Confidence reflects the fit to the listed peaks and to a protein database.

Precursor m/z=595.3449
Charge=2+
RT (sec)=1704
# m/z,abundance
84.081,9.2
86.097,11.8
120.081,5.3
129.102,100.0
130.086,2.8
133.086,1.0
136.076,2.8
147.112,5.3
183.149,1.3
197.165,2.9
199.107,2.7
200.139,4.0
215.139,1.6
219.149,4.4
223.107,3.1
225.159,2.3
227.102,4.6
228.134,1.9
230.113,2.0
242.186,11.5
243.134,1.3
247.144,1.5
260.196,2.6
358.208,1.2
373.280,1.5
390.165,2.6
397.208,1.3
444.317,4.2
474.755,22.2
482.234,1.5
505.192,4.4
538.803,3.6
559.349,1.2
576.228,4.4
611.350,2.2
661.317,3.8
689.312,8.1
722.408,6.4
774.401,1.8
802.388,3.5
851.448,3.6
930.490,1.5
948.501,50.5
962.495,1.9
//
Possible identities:
1. LKPEYDALLK 0.99
Modifications: none
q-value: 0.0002
Protein match: Obg-like ATPase 1 (NEZAVI_LOCUS12966, A0A9P0HMG8)
Organism: Nezara viridula
Assignments: {"147.112": "y1", "260.196": "y2", "373.280": "y3", "444.317": "y4", "559.349": "y5", "722.408": "y6", "851.448": "y7", "948.501": "y8", "474.755": "y8²⁺", "538.803": "y9²⁺", "242.186": "b2", "930.490": "b8", "129.102": "y1-H2O", "130.086": "y1-NH3", "225.159": "b2-NH3", "199.107": "internal PE-CO", "227.102": "internal PE", "390.165": "internal PEY", "505.192": "internal PEYD", "576.228": "internal PEYDA", "689.312": "internal PEYDAL", "84.081": "K-NH3 immonium", "86.097": "L/I immonium", "136.076": "Y immonium"}

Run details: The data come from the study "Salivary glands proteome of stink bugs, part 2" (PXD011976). Sample: Nezara viridula. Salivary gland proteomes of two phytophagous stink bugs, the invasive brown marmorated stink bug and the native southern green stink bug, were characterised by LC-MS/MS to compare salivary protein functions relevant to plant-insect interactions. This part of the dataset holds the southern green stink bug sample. The sample: material: salivary glands; sex and stage: mature female; extract: soluble protein extract, trypsin digest. The protein sample was treated with trypsin for digestion. Instrument | Q Exactive Plus.